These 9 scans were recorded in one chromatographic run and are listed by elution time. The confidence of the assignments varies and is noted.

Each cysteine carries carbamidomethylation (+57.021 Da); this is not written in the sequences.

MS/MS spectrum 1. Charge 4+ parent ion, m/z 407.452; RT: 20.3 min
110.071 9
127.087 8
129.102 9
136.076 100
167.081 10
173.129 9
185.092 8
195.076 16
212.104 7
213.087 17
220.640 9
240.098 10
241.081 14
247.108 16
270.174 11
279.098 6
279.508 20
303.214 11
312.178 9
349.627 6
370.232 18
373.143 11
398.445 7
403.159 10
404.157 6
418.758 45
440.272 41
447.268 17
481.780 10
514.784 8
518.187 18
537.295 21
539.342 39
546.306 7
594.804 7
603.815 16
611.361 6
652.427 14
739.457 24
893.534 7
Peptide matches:
* QEYDES[-18.0106]GPSIVHRK, probability 85%
Elemental formula: C70H107N21O24
Peak annotations:
m/z 110.07: immonium H
m/z 129.10: y1-18
m/z 136.08: immonium Y
m/z 167.08: PS-18 internal
m/z 185.09: PS internal
m/z 220.64: y3^2
m/z 240.10: b2-18
m/z 241.08: b2-17
m/z 270.17: y4^2
m/z 279.10: YD internal
m/z 279.51: y7^3
m/z 303.21: y2
m/z 370.23: y6^2
m/z 403.16: b3-18
m/z 418.76: y7^2
m/z 440.27: y3
m/z 447.27: y8^2
m/z 481.78: y9^2
m/z 518.19: b4-18
m/z 537.30: y10-18^2
m/z 539.34: y4
m/z 546.31: y10^2
m/z 594.80: y11-18^2
m/z 603.82: y11^2
m/z 652.43: y5
m/z 739.46: y6
m/z 893.53: y8

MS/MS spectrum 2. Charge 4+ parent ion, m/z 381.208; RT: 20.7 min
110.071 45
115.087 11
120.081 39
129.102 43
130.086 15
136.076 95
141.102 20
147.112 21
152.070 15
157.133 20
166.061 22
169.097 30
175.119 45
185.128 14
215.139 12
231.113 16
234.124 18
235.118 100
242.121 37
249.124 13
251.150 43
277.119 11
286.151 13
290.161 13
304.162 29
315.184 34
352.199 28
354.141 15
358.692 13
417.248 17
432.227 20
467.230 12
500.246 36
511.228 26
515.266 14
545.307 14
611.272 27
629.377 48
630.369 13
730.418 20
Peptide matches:
* PHP[+15.9949]YPALTPEQKK, probability 30%
Peak annotations:
m/z 110.07: immonium H
m/z 129.10: y1-18
m/z 130.09: y1-17
m/z 136.08: immonium Y
m/z 147.11: y1
m/z 235.12: b2
m/z 315.18: y5^2
m/z 511.23: b4

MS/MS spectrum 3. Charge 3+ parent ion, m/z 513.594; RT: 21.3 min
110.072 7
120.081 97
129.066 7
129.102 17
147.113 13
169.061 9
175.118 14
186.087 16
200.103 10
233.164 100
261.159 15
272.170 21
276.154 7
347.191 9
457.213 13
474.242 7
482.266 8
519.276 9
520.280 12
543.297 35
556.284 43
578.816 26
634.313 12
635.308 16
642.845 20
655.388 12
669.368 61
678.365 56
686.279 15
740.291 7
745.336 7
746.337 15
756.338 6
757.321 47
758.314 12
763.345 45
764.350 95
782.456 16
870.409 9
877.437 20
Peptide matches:
* NGRVEIIAN[-17.0265]DQGNR, probability 60%
* NGRVEIIANDQGN[-17.0265]R, probability 10%
The doubt is over which residue is modified.
Peak annotations (top candidate):
m/z 175.12: y1
m/z 457.21: y4-17
m/z 474.24: y4
m/z 556.28: b5
m/z 669.37: b6
m/z 686.28: y6
m/z 740.29: y7-17
m/z 757.32: y7
m/z 782.46: b7
m/z 870.41: y8

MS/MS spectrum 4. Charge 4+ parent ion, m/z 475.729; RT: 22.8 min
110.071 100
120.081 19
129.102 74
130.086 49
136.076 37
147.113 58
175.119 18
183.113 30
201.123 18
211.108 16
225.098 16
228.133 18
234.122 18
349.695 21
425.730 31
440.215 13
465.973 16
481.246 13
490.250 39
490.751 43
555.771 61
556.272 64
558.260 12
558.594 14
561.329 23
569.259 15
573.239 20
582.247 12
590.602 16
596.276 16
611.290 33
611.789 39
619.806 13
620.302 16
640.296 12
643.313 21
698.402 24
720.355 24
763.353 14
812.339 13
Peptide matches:
* LNFSH[+15.9949]GTHEYHAETIK, probability 35%
Peak annotations:
m/z 110.07: immonium H
m/z 120.08: immonium F
m/z 129.10: y1-18
m/z 130.09: y1-17
m/z 136.08: immonium Y
m/z 147.11: y1
m/z 211.11: b2-17
m/z 228.13: b2
m/z 349.70: y6^2
m/z 558.26: y14^3
m/z 558.59: y14^3 M+1
m/z 561.33: y5
m/z 596.28: y15^3
m/z 643.31: y11^2
m/z 763.35: y13^2
m/z 812.34: b14-17^2

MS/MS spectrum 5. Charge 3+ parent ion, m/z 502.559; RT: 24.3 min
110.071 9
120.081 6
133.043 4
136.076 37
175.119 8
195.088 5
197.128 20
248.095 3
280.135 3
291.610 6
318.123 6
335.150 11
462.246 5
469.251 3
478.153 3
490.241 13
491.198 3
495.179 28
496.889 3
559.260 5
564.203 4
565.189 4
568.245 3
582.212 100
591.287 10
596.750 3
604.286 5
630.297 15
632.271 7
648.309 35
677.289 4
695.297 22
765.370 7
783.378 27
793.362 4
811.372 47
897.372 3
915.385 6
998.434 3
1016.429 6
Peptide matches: unassigned

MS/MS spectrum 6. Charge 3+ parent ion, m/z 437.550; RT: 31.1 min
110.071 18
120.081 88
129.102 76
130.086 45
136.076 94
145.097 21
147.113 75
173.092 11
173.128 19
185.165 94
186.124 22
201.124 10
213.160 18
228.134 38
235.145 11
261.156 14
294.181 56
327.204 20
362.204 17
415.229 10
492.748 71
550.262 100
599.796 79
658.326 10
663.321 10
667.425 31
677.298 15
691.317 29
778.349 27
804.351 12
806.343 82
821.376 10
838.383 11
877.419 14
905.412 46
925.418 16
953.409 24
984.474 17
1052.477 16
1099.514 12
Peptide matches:
* INVYYNE[-18.0106]ATGGK, probability 60%
* INVYYNEAT[-18.0106]GGK, probability 10%
The doubt is over which residue is modified.
Peak annotations (top candidate):
m/z 129.10: y1-18
m/z 130.09: y1-17
m/z 136.08: immonium Y
m/z 147.11: y1
m/z 173.09: y4-17^2
m/z 186.12: y2-18
m/z 228.13: b2
m/z 261.16: y3
m/z 327.20: b3
m/z 362.20: y4
m/z 415.23: y5-18
m/z 804.35: y8-17
m/z 821.38: y8

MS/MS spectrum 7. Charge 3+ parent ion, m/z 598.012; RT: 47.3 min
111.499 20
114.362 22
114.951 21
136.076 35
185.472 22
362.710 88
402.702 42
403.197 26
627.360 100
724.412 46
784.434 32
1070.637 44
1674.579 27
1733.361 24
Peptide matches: not identified

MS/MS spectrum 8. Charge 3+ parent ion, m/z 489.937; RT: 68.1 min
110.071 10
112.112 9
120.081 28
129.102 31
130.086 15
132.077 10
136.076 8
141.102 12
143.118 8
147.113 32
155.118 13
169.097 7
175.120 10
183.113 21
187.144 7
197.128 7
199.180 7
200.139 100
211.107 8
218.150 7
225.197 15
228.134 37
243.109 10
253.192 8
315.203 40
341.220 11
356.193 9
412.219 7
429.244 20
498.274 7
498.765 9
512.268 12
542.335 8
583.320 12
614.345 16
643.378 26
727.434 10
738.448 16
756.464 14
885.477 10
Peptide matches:
* NLINQM[+15.9949]LT[-18.0106]INPAK, probability 35%
Peak annotations:
m/z 129.10: y1-18
m/z 130.09: y1-17
m/z 141.10: PA-28 internal
m/z 147.11: y1
m/z 169.10: PA internal
m/z 197.13: LT[-18.0106] internal
m/z 200.14: a2
m/z 211.11: b2-17
m/z 218.15: y2
m/z 228.13: b2
m/z 243.11: NQ internal
m/z 315.20: y3
m/z 341.22: b3
m/z 356.19: INQ internal
m/z 412.22: y4-17
m/z 429.24: y4
m/z 498.27: y9-18^2
m/z 498.77: y9-17^2
m/z 542.34: y5
m/z 583.32: b5
m/z 738.45: y7
m/z 885.48: y8

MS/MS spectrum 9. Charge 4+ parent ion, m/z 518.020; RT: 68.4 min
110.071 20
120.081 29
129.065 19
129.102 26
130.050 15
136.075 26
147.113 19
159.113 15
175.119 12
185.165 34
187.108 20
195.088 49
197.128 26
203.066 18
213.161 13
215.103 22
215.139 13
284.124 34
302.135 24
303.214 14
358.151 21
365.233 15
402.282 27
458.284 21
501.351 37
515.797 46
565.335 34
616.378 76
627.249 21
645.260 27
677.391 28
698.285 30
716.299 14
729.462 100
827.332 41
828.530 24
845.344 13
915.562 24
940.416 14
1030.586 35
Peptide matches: no reliable match

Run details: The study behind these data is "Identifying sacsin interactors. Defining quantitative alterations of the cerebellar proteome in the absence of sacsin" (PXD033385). Species listed for the study: Homo sapiens and Mus musculus. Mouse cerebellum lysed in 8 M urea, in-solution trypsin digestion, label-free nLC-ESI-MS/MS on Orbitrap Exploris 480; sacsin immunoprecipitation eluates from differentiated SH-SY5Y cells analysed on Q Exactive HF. Enzyme: trypsin. The experiment used HCD for fragmentation.